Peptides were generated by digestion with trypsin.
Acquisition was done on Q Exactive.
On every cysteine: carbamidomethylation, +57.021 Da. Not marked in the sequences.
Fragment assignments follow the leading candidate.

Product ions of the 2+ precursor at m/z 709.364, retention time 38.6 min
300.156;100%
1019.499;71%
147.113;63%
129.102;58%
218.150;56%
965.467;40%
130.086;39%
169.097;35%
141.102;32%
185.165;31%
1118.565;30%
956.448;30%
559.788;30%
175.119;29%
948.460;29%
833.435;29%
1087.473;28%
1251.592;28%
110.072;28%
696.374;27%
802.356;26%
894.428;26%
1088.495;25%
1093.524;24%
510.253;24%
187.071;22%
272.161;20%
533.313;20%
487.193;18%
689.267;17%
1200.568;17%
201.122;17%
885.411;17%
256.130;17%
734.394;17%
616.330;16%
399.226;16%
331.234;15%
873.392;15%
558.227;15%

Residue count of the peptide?
Peptide length = 13 residues.

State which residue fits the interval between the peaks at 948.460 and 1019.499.
Taking the difference yields 71.039, in agreement with alanine (A), residue mass 71.037.

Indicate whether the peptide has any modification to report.
No.

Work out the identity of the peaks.
immonium H (110.072); y1-H2O (129.102); y1-NH3 (130.086); y1 (147.113); b2 (187.071); y2-NH3 (201.122); y2 (218.150); a3 (272.161); b3 (300.156); y3 (331.234); b4 (399.226); internal-ADHY (487.193); y9^2 (510.253); y5 (533.313); y10^2 (559.788); y11^2 (616.330); y6 (696.374); y7 (833.435); b8 (885.411); y8 (948.460); b9 (956.448); y9 (1019.499); y10 (1118.565); b11 (1200.568)

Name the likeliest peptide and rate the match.
ADIVADHYAMLAK
How sure: confident, 99%